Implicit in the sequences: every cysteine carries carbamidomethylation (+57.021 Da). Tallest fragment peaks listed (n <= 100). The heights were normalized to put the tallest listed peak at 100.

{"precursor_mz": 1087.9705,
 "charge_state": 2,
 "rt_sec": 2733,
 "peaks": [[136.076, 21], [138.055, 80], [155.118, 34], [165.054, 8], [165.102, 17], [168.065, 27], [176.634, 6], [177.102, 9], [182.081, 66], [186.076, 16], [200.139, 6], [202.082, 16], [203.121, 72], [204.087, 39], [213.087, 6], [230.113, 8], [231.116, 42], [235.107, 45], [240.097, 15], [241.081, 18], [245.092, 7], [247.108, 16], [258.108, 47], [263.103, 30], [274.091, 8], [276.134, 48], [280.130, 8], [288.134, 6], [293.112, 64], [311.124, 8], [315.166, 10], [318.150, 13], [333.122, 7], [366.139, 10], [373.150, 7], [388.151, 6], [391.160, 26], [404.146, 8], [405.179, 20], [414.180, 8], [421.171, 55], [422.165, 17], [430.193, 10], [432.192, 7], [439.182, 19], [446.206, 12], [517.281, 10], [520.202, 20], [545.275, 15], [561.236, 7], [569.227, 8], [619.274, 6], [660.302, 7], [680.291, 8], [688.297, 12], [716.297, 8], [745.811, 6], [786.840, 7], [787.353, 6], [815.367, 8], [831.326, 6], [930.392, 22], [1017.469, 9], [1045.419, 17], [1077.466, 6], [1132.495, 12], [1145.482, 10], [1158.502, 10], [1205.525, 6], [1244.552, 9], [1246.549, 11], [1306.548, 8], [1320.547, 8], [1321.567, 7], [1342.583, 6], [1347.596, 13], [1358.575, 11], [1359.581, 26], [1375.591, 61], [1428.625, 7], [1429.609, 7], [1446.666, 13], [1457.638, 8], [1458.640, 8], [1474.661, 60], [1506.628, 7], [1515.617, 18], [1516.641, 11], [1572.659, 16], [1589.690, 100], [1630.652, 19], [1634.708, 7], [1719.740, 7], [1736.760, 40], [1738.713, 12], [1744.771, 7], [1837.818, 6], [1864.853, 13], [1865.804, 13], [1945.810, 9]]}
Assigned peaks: 182.081 [y1], 311.124 [y2], 439.182 [y3], 1630.652 [y13], 231.116 [b2], 318.150 [b3], 432.192 [b4], 545.275 [b5], 660.302 [b6], 1017.469 [b9], 1132.495 [b10], 1246.549 [b11], 1375.591 [b12], 688.297 [b12²⁺], 1474.661 [b13], 1589.690 [b14], 1736.760 [b15], 293.112 [y2-H2O], 421.171 [y3-H2O], 569.227 [y4-NH3], 414.180 [b4-H2O], 1358.575 [b12-NH3], 1457.638 [b13-NH3], 1572.659 [b14-NH3], 786.840 [b14-NH3²⁺], 1719.740 [b15-NH3], 203.121 [a2], 517.281 [a5], 1347.596 [a12], 1446.666 [a13], 202.082 [SN internal], 230.113 [QE-CO internal], 235.107 [DF-CO internal], 240.097 [QE-H2O internal], 258.108 [QE internal], 263.103 [DF internal], 276.134 [FQ internal], 315.166 [SNL internal], 333.122 [MSN internal], 391.160 [DFQ internal], 405.179 [FQE internal], 430.193 [SNLD internal], 446.206 [MSNL internal], 520.202 [DFQE internal], 136.076 [imm Y], 1458.640 [b13-NH3+i]
Proposed peptide: VMSNLDSNRDNEVDFQEY 99%
Elemental formula: C90H135N25O36S; Theoretical neutral mass: 2173.9222 Da; Explained intensity: 63%; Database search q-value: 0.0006; Source protein: Protein S100-A4 (S100a4, P07091); Species: Mus musculus; Cleavage: one end was not made by the enzyme

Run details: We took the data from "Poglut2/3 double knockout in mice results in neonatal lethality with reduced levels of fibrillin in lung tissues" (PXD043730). Sample source (organism): Mus musculus. Enzymatic digestion was performed using trypsin. The measurements used Q Exactive as the mass spectrometer and HCD for fragmentation.